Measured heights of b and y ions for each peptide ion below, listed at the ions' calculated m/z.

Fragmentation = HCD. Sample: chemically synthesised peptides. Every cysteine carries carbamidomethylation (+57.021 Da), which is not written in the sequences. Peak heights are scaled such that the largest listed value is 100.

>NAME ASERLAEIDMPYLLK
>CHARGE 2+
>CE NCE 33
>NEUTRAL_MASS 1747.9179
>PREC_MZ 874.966
idx,m/z,intensidade,atribuição
1,147.113,33,y1
2,159.076,4,b2
3,260.197,36,y2
4,288.119,3,b3
5,373.281,15,y3
6,444.220,7,b4
7,493.251,21,b9^2
8,536.344,3,y4
9,558.771,12,b10^2
10,607.298,14,b11^2
11,628.341,4,b6
12,633.397,19,y5
13,688.829,12,b12^2
14,757.384,13,b7
15,764.438,18,y6
16,870.468,8,b8
17,879.464,3,y7
18,985.495,100,b9
19,1116.535,82,b10
20,1192.628,3,y10
21,1376.651,35,b12
22,1489.736,29,b13
23,1602.820,9,b14

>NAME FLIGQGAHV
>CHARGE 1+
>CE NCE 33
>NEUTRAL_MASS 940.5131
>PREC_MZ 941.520
idx,m/z,intensidade,atribuição
1,255.145,100,y2
2,261.160,31,b2
3,326.182,11,y3
4,374.244,6,b3
5,383.204,33,y4
6,559.324,5,b5
7,568.284,41,y6
8,616.345,5,b6
9,681.368,23,y7
10,687.382,5,b7
11,794.452,6,y8
12,824.441,20,b8

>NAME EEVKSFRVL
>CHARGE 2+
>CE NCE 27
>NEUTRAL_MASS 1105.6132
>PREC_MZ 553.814
idx,m/z,intensidade,atribuição
1,132.102,2,y1
2,259.092,41,b2
3,358.161,12,b3
4,375.237,22,y6^2
5,387.271,5,y3
6,424.771,73,y7^2
7,438.732,11,b7^2
8,486.256,3,b4
9,488.267,17,b8^2
10,489.293,14,y8^2
11,534.340,15,y4
12,573.288,3,b5
13,621.372,100,y5
14,749.467,64,y6
15,848.535,32,y7